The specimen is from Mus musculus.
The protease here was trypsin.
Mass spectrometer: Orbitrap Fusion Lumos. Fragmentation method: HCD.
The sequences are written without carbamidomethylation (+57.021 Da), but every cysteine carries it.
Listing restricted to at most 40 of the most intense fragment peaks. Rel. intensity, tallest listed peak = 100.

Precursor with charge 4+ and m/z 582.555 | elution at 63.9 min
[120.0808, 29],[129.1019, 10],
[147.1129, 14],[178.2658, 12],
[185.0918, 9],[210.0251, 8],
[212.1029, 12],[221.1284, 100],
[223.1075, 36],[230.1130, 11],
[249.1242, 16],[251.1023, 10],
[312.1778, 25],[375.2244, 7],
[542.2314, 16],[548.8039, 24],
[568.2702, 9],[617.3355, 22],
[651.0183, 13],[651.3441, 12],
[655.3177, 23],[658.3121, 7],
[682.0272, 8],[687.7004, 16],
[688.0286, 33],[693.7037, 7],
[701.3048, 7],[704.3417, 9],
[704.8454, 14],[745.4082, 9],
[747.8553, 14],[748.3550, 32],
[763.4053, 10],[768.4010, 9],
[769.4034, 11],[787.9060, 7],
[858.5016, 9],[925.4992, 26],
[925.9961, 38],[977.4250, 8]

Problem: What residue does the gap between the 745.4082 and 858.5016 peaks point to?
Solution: The residue mass of leucine or isoleucine (L/I) is 113.0841, which matches the gap of 113.0934.

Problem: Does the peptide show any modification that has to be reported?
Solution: No modification to report.

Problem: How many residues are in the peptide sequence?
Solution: A total of 19 residues.

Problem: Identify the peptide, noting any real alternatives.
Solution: TFQTPNLWKDTHIQEIVEK
How sure: 99%

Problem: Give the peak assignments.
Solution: 120.0808 [immonium F] | 129.1019 [y1-H2O] | 147.1129 [y1] | 212.1029 [internal PN] | 221.1284 [a2] | 230.1130 [internal QT] | 249.1242 [b2] | 375.2244 [y3] | 548.8039 [y9²⁺] | 617.3355 [y15³⁺] | 651.0183 [y16³⁺] | 658.3121 [b11-NH3²⁺] | 693.7037 [y17³⁺] | 745.4082 [y6] | 763.4053 [y12²⁺] | 858.5016 [y7] | 925.4992 [y15²⁺] | 925.9961 [y15²⁺ M+1]

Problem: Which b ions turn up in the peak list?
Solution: b2.

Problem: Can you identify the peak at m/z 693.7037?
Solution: You are looking at y17³⁺ at m/z 693.7037, which corresponds to the last 17 residues (QTPNLWKDTHIQEIVEK), charge 3+.

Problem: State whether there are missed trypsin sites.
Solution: The chain stayed uncut after K9, which makes 1.